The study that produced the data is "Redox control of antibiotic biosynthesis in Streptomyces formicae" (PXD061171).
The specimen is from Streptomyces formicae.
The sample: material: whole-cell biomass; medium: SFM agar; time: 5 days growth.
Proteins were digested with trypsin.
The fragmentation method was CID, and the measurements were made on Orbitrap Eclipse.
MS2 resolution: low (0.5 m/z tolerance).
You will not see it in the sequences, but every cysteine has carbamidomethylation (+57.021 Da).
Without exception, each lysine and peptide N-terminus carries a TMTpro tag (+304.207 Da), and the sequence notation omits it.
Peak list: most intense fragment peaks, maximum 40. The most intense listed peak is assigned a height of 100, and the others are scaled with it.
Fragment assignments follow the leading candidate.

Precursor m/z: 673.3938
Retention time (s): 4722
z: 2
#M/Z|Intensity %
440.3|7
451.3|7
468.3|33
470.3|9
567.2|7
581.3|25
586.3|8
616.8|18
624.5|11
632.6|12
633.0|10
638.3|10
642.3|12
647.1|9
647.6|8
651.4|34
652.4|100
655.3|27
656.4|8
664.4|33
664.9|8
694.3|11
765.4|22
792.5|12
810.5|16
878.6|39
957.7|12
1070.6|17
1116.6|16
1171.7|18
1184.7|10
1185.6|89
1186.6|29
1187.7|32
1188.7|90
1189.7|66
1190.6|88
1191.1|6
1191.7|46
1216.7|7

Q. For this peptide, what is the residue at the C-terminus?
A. Arginine, written R.

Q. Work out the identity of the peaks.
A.
440.3 a1
468.3 b1
581.3 b2
624.5 a3
652.4 b3
664.4 p-H2O++
694.3 y6
765.4 y7
792.5 b5-H2O
810.5 b5
878.6 y8
1070.6 b7
1171.7 b8

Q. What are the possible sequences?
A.
  YLAGTFLTR 99%

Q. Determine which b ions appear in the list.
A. b1, b2, b3, b5, b7 and b8.

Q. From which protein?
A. Uncharacterized protein (KY5_4970, A0A291QEJ6), residues 592 to 600.

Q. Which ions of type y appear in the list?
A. y6, y7 and y8.